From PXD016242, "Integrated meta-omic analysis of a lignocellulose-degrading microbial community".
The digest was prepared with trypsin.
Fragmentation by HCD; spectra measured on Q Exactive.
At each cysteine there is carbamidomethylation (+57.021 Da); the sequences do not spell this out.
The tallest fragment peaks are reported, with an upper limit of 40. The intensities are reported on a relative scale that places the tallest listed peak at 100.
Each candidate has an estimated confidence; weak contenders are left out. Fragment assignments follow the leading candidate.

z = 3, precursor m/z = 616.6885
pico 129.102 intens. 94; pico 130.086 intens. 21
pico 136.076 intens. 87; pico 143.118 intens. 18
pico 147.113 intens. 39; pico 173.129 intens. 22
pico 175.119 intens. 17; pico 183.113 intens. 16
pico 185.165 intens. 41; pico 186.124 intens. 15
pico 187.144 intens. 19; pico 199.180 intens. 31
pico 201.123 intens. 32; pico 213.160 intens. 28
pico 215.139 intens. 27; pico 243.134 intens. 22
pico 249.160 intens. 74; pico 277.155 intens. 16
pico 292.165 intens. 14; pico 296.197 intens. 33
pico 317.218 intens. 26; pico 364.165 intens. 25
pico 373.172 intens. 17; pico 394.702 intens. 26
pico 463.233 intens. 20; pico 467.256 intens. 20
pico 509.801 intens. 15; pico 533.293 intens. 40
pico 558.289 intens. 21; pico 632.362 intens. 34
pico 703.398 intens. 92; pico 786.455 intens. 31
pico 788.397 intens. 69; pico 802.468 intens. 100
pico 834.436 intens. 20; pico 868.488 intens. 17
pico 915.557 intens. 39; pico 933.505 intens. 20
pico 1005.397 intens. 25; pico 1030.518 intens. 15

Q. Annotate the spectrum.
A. 147.113 = y1; 317.218 = y3; 533.293 = y5; 632.362 = y6; 703.398 = y7; 802.468 = y8; 915.557 = y9; 786.455 = y15²⁺; 277.155 = b2; 834.436 = b7; 933.505 = b8; 467.256 = b8²⁺; 129.102 = y1-H2O; 130.086 = y1-NH3; 249.160 = a2; 185.165 = int VI-CO; 186.124 = int GK; 213.160 = int VI; 292.165 = int YK; 373.172 = int KEN(+0.98); 136.076 = immonium Y

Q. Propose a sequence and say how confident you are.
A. IYKEN(+0.98)GKVIVAVSEGIK - fairly confident, 90%

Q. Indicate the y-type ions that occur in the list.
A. y1, y3, y5, y6, y7, y8, y9 and y15.